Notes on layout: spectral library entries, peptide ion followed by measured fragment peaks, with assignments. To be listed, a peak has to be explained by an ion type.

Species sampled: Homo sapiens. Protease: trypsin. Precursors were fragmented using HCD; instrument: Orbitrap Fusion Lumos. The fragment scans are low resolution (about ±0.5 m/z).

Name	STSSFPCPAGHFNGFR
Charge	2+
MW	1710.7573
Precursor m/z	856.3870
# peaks
[120.22, 10%] [immonium F]
[171.06, 13%] [b2-H2O]
[175.17, 9%] [y1]
[189.11, 12%] [b2]
[258.13, 13%] [b3-H2O]
[276.12, 11%] [b3]
[345.17, 17%] [b4-H2O]
[361.21, 10%] [y3-H2O]
[482.26, 11%] [a5]
[553.46, 10%] [y10(2+)]
[601.91, 38%] [y11(2+)]
[675.48, 24%] [y12(2+)]
[762.36, 12%] [y14(2+)]
[834.37, 11%] [y7]
[847.49, 17%] [p-H2O(2+)]
[1002.51, 27%] [y9]
[1003.53, 12%] [y9 iso1]
[1054.52, 21%] [b11-H2O]
[1105.51, 15%] [y10]
[1106.57, 12%] [y10 iso1]
[1202.55, 100%] [y11]
[1203.54, 67%] [y11 iso1]
Reliability: 99%

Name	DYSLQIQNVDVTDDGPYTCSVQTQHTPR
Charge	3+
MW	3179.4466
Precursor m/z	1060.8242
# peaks
[251.16, 64%] [a2]
[272.18, 66%] [y2]
[279.21, 49%] [b2]
[348.15, 100%] [b3-H2O]
[366.14, 94%] [b3]
[367.08, 30%] [b3 iso1]
[373.27, 27%] [y3]
[479.22, 29%] [b4]
[510.29, 36%] [y4]
[607.25, 43%] [b5]
[629.31, 25%] [y11(2+)]
[720.38, 31%] [b6]
[739.39, 39%] [y6]
[787.92, 71%] [y14(2+)]
[845.63, 29%] [y15(2+)]
[867.48, 49%] [y7]
[868.44, 26%] [y7 iso1]
[953.62, 54%] [y17(2+)]
[1003.27, 46%] [y18(2+)]
[1003.98, 25%] [b18-H2O(2+)]
[1053.42, 37%] [y9]
[1156.65, 31%] [y10]
[1158.59, 32%] [b10-H2O]
[1167.26, 91%] [y21(2+)]
[1257.63, 35%] [y11]
Reliability: 99%